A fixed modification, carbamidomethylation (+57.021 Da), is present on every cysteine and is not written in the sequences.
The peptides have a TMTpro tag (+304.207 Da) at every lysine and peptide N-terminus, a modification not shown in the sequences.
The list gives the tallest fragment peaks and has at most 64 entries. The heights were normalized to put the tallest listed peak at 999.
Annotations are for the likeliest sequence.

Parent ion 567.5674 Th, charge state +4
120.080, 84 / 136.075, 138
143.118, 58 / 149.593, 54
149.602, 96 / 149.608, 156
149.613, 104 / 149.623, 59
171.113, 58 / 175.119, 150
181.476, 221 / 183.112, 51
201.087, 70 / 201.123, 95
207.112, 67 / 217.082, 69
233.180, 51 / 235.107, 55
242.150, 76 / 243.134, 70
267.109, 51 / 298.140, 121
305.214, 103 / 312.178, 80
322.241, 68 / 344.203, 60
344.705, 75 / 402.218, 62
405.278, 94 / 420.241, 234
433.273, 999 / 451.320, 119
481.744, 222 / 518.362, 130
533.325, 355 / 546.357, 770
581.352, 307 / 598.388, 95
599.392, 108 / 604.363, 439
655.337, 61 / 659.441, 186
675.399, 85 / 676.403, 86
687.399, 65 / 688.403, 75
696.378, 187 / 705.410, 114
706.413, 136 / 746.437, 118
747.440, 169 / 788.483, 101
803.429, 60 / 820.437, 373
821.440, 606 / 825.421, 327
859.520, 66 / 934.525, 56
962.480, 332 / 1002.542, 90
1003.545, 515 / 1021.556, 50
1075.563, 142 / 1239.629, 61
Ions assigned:
ion	m/z
y1+ +R	175.119
y2+ +H	312.178
y5+ +GIV	581.352
y6+ +N(deam)	696.378
y7+ +E	825.421
y8+ +H	962.480
y8++	481.744
y9+ +L	1075.563
y11++ +AY	655.337
b1+ +Q	433.273
b2+ +I	546.357
b3+ +L	659.441
b4+ +E	788.483
b5+ +A	859.520
a1+	405.278
a2+	518.362
internal AV-CO	143.118
internal AV	171.113
internal EA	201.087
internal AY-CO	207.112
internal AY	235.107
internal AVA	242.150
internal LE	243.134
internal HE	267.109
imm(Y)	136.075
whole tag	305.214
Ranking: {"QILEAVAYLHEN(deam)GIVHR": 0.99}
PTMs: deamidation on N12 | Chemical formula: C96[13C]7H164N26[15N]2O29 | Monoisotopic mass: 2266.2395 Da | Precursor error: +0.5 ppm | Backbone bonds with an ion: 13 of 16 | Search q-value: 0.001 | Observed mass: 2266.240 Da

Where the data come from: The study's record names Homo sapiens and Mus musculus. The sample: run type: fraction series; material: hippocampus; tmt channels: wild type and Crbn knockout mice (4 each); fraction: 7. Enzyme: trypsin. Measured on Orbitrap Eclipse (HCD).